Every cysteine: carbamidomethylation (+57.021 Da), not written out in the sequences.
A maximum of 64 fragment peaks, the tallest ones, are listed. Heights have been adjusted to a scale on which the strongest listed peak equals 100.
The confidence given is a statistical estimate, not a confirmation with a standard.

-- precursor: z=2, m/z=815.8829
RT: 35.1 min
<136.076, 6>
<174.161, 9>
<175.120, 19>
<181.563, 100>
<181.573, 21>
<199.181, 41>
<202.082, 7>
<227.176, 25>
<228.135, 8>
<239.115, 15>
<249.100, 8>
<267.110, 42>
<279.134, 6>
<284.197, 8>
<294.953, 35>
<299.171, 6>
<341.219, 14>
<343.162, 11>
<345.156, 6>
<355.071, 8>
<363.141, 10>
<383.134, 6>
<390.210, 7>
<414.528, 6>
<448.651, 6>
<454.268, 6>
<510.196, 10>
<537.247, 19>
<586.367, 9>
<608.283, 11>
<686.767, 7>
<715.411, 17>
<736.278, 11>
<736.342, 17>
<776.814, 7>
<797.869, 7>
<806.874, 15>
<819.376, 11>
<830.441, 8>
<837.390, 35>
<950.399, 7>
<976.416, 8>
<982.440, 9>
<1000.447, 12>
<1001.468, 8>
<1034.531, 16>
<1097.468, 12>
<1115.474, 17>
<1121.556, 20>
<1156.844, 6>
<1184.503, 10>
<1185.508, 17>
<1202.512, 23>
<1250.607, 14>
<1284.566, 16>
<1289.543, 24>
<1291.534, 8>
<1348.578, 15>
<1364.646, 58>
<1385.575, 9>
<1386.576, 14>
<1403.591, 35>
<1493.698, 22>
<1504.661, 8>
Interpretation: HENESGFDEGQIIR
Conf.: high
Modified residues: none
Share of listed intensity explained: 29%
Bonds covered: 9 of 13
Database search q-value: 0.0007
From protein: Epsin-2 (ENT2, Q05785)
Position in protein: 110-123
Taxon: Saccharomyces cerevisiae
Peaks accounted for:
m/z 1364.646: y12
m/z 267.110: b2
m/z 1493.698: y13
m/z 1121.556: y10
m/z 175.120: y1
m/z 715.411: y6
m/z 1034.531: y9
m/z 806.874: precursor-18(2+)
m/z 239.115: a2
m/z 1250.607: y11
m/z 363.141: b3-18
m/z 510.196: b4
m/z 586.367: y5
m/z 249.100: b2-18
m/z 830.441: y7
m/z 299.171: int(GQI)

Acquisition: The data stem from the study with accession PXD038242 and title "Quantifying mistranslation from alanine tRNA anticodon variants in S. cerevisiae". The sample comes from Saccharomyces cerevisiae. The study measures how much alanine is wrongly incorporated into yeast proteins when cells express one of 57 alanine tRNAs with altered anticodons. Each strain carries a single-copy plasmid with one tRNA variant under doxycycline induction, and the proteome is analysed by LC-MS/MS to detect substitutions of the codon-specified amino acid by alanine. The sample: material: cells; medium: medium lacking leucine and uracil. Digestion was done with trypsin. Acquisition: HCD on Orbitrap Eclipse.